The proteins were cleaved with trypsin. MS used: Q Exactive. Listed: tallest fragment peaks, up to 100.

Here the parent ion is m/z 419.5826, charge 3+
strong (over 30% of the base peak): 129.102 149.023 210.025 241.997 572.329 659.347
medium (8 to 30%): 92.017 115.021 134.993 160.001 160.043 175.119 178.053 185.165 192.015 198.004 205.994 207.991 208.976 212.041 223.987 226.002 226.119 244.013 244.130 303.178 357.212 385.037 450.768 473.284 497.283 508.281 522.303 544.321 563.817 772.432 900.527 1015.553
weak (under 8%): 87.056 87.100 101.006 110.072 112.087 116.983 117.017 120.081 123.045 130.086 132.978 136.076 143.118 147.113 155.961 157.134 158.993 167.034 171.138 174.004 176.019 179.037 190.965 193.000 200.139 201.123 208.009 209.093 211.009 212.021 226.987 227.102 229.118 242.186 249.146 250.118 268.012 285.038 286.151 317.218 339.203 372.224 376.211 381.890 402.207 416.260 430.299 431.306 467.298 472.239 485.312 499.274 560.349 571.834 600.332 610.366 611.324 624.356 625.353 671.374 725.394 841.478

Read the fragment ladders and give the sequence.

Since the precursor at m/z 419.5826 has charge 3+, its neutral mass is 1255.726 Da.

Stepping through the y ions from the C-terminus, beginning from water plus a proton (19.018):
y1 175.119: +156.101 = R
y2 303.178: +128.059 = Q
y3 416.260: +113.082 = L/I
y4 473.284: +57.024 = G
y5 544.321: +71.037 = A
y6 659.347: +115.026 = D
y7 772.432: +113.085 = L/I
y8 900.527: +128.095 = K
y9 1015.553: +115.026 = D
Interval from the last y ion to the full peptide (MH+): 241.18 = a gap (could be K + L/I, in either order)

The b-ion series, read from the N-terminus, with a start of 1.007 (one proton):
b2 242.186: +241.179 = a gap (could be K + L/I, in either order)
b3 357.212: +115.026 = D
b4 485.312: +128.100 = K
b? 841.478: +356.166 = a gap (residues unknown)
From the final b ion to the full peptide (MH+, water subtracted): 397.24 = a gap (residues unknown)

Sequence with mass gaps: <241.179>DKLDAGLQR. Leu and Ile weigh the same, so both are written L.

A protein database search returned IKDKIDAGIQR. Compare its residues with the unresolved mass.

The gap of 241.179 is IK, calculated 241.179.
The peptide's calculated mass is 1255.725 Da.

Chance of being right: 99%
Annotated peaks: 112.09 immonium R-NH3, 175.12 y1, 242.19 b2, 286.15 y2-NH3, 303.18 y2, 339.20 b3-H2O, 357.21 b3, 372.22 internal KDK, 381.89 y10 3+, 416.26 y3, 450.77 y8 2+, 467.30 b4-H2O, 472.24 internal DKID, 473.28 y4, 485.31 b4, 499.27 y9-H2O 2+, 508.28 y9 2+, 544.32 y5, 563.82 y10-NH3 2+, 572.33 y10 2+, 659.35 y6, 772.43 y7, 841.48 b8, 900.53 y8, 1015.55 y9